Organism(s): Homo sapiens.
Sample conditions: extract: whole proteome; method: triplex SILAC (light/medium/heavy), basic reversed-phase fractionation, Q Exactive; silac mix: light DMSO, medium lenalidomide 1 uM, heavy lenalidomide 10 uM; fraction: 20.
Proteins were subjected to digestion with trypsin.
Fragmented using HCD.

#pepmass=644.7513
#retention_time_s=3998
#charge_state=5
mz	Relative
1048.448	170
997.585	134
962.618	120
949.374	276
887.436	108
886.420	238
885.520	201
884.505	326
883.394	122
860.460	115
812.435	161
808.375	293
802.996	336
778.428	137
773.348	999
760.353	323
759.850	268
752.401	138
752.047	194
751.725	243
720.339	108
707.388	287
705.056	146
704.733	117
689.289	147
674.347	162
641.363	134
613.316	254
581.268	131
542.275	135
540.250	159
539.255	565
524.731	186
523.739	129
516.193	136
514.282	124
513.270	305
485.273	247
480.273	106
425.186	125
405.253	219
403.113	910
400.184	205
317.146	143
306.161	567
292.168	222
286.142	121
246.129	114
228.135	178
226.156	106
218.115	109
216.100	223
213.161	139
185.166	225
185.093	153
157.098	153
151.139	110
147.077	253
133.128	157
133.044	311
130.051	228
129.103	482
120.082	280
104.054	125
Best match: TNTVKVPKPIKVLDAPGGGSVLVMEHMDMR - 90%
Molecular formula: C140H239N39O41S3; Calculated mass: 3218.6978 Da; Mass error: +6.9 ppm; Intensity explained: 26%; From protein: Ketosamine-3-kinase (FN3KRP, Q9HA64); Species: Homo sapiens; Precursor neutral mass: 3218.720 Da
Assignments: 306.161 [y2] | 689.289 [y5] | 949.374 [y7] | 1048.448 [y8] | 524.731 [y8++] | 581.268 [y9++] | 759.850 [y14++] | 808.375 [y15++] | 539.255 [y15+++] | 216.100 [b2] | 317.146 [b3] | 802.996 [b15++] | 104.054 [Imm-M] | 760.353 [y14++ 13C]